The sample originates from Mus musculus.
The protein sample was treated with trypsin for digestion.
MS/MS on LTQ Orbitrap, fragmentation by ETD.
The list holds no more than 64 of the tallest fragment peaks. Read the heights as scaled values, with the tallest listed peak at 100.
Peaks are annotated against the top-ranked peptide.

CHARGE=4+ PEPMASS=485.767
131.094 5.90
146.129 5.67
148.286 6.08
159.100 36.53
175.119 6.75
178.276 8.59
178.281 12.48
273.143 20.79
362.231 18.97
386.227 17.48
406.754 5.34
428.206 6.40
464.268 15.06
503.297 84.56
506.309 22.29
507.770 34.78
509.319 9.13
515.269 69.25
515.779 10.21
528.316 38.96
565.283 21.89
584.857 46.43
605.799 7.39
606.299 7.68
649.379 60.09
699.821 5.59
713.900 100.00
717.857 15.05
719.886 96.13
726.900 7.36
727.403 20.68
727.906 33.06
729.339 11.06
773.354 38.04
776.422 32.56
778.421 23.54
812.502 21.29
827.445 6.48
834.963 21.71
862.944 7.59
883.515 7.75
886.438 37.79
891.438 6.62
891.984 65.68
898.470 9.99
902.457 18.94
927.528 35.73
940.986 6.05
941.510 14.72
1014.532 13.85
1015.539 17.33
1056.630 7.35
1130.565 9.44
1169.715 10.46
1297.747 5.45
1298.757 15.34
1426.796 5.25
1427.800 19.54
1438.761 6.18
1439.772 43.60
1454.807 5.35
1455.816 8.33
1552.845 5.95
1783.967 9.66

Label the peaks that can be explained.
175.12 = y1 +R, 902.46 = y7, 159.10 = z1 +R, 273.14 = z2 +N, 386.23 = z3 +I, 515.27 = z4 +E, 773.35 = z6 +EE, 886.44 = z7 +L, 1014.53 = z8 +K, 507.77 = z8^2, 565.28 = z9^2 +D, 1438.76 = z12 +LPV, 719.89 = z12^2, 898.47 = z15^2 +YPP, 146.13 = c1 +K, 503.30 = c4 +YPP, 812.50 = c7 +LPV, 406.75 = c7^2, 927.53 = c8 +D, 464.27 = c8^2, 528.32 = c9^2 +K, 584.86 = c10^2 +L, 1297.75 = c11 +E, 649.38 = c11^2, 1426.80 = c12 +E, 713.90 = c12^2, 778.42 = c13^2 +E, 834.96 = c14^2 +I, 891.98 = c15^2 +N, 1015.54 = z8+1, 1130.57 = z9+1, 1439.77 = z12+1

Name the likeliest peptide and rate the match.
KYPPLPVDKLEEEINR
Reliability: confident, 99%

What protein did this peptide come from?
Receptor-type tyrosine-protein phosphatase alpha (Ptpra, P18052), residues 208 to 223.

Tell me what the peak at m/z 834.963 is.
Ion c14^2 is the peak at m/z 834.963: the first 14 residues (KYPPLPVDKLEEEI), charge 2+.

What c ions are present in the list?
c1, c4, c7, c8, c9, c10, c11, c12, c13, c14 and c15.

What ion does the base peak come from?
m/z 713.900 corresponds to c12^2, i.e. the first 12 residues (KYPPLPVDKLEE), charge 2+.